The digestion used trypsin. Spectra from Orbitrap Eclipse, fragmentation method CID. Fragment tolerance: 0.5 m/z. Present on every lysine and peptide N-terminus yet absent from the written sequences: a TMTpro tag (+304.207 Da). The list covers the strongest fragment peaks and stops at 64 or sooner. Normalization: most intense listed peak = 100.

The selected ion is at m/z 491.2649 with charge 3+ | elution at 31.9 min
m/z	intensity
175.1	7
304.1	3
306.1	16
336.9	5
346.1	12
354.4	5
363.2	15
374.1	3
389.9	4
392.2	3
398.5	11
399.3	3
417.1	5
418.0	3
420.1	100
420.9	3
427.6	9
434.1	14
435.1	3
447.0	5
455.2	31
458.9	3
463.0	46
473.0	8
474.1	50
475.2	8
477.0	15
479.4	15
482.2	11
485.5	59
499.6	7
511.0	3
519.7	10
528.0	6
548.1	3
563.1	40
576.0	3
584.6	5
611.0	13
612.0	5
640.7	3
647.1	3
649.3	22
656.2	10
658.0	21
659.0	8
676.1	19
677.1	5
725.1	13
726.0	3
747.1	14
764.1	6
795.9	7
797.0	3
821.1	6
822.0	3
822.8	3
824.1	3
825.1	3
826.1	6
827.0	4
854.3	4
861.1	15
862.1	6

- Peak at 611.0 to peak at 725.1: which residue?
  gap=114.1; residue=asparagine (N); residue mass=114.0

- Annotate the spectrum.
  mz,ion
417.1,y3 +LER
474.1,y4 +G
611.0,y5 +H
306.1,y5^2
725.1,y6 +N
363.2,y6^2
398.5,y7^2 +A
455.2,y8^2 +I
519.7,y9^2 +E
434.1,b1 +E
563.1,b2 +E
676.1,b3 +I
747.1,b4 +A
861.1,b5 +N
499.6,b6^2 +H
528.0,b7^2 +G
584.6,b8^2 +L
649.3,b9^2 +E
435.1,b1 iso1
475.2,y4 iso1
612.0,y5 iso1
677.1,b3 iso1
726.0,y6 iso1
862.1,b5 iso1

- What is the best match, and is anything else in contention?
  EEIANHGLER
P(correct): 99%